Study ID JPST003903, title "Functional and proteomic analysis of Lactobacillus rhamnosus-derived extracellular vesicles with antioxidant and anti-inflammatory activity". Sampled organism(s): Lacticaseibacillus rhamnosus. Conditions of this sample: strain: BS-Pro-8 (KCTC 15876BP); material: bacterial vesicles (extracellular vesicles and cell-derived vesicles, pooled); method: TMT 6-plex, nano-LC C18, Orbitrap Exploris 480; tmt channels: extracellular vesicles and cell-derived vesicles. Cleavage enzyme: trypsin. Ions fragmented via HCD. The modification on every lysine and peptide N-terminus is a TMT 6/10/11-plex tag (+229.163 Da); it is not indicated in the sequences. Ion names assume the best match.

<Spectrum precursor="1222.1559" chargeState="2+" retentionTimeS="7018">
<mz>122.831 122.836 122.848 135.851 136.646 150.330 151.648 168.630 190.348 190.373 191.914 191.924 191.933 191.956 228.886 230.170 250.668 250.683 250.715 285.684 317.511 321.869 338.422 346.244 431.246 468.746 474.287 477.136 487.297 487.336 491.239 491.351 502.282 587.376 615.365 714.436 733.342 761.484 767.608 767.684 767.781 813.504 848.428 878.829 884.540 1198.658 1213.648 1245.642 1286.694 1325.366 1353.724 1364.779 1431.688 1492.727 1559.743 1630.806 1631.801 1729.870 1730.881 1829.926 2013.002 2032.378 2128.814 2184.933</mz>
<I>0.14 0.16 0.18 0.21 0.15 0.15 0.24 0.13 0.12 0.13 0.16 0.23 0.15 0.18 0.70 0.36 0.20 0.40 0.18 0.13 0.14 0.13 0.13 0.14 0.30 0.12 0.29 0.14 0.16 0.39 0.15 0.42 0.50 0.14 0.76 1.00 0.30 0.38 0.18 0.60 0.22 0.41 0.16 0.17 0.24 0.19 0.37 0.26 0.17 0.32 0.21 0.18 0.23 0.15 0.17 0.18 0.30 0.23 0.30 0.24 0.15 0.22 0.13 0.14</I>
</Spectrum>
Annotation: y7+ (733.342); y12+ (1245.642); y14+ (1431.688); y15+ (1559.743); y16+ (1630.806); y17+ (1729.870); b2+ (431.246); b3+ (502.282); b4+ (615.365); b5+ (714.436); b6+ (813.504); b7+ (884.540); b10+ (1198.658); a3+ (474.287); a4+ (587.376); prec-NH3++ (1213.648); cleaved tag (230.170); y16+ isotope (1631.801); y17+ isotope (1730.881)
Peptide call: SNAIVVAQADQTLGIGAGQMNR 90%
Calculated mass: 2442.2852 Da; Error: +4.9 ppm; Protein's organism: Lacticaseibacillus rhamnosus; Measured neutral mass: 2442.297 Da; Residues whose order the peaks leave open: S1-N2, A9-D10, Q11-I15, G16-R22